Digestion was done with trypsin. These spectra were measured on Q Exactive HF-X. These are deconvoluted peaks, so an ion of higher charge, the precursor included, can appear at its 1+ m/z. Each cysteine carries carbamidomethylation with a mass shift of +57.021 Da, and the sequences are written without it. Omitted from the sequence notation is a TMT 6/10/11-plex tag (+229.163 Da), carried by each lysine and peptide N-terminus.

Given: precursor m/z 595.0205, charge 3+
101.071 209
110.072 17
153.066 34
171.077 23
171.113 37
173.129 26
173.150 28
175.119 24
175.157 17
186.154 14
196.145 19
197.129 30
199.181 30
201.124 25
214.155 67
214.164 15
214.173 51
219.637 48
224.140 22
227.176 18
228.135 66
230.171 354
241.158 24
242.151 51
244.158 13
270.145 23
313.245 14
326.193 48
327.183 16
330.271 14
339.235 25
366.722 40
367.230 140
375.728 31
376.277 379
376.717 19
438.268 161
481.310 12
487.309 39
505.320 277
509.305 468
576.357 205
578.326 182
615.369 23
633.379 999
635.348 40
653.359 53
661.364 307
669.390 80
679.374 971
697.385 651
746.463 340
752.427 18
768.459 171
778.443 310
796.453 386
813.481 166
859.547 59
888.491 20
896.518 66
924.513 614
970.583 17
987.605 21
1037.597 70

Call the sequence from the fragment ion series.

A precursor at m/z 595.0205 with charge 3+ means a neutral mass of 1782.040 Da.

y series, C-terminal residue first, counted from water plus a proton (19.018):
y1 376.277: +357.259 = K(+229.16)
y2 505.320: +129.043 = E
y3 576.357: +71.037 = A
y4 633.379: +57.022 = G
y5 746.463: +113.084 = L/I
y6 859.547: +113.084 = L/I
y7 987.605: +128.058 = Q
End of the y ladder to MH+: 795.44 = an unread stretch

Stepping through the b ions from the N-terminus, beginning from a proton (1.007):
b1 367.230: +366.223 = H with the terminal +229.16
b2 438.268: +71.038 = A
b3 509.305: +71.037 = A
b5 697.385: +188.080 = a gap (could be G + M, or S + T, in either order)
b6 796.453: +99.068 = V
b7 924.513: +128.060 = Q
b8 1037.597: +113.084 = L/I

The steps fix HAA[gap 188.080]VQLLGAEK, where a mass stands for residues that they leave open. Leu and Ile weigh the same, so both are written L.

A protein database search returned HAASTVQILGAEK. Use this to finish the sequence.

The gap of 188.080 is ST, calculated 188.080.
Its calculated mass is 1782.041 Da, and the precursor gives 1782.040.

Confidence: 99%
Peak annotations:
101.07 imm(Q)
110.07 imm(H)
171.11 LG internal
173.13 TV-28 internal
199.18 IL-28 internal
201.12 TV internal
214.16 QI-28 internal
219.64 b2(2+)
227.18 IL internal
228.14 VQ internal
230.17 tag ion
242.15 QI internal
244.16 y2-18(2+)
339.24 a1
367.23 b1
376.28 y1
438.27 b2
481.31 a3
487.31 y2-18
505.32 y2
509.31 b3
576.36 y3
578.33 b4-18
615.37 y4-18
633.38 y4
669.39 a5
679.37 b5-18
697.39 b5
746.46 y5
768.46 a6
778.44 b6-18
796.45 b6
859.55 y6
896.52 a7
924.51 b7
970.58 y7-17
987.61 y7
1037.60 b8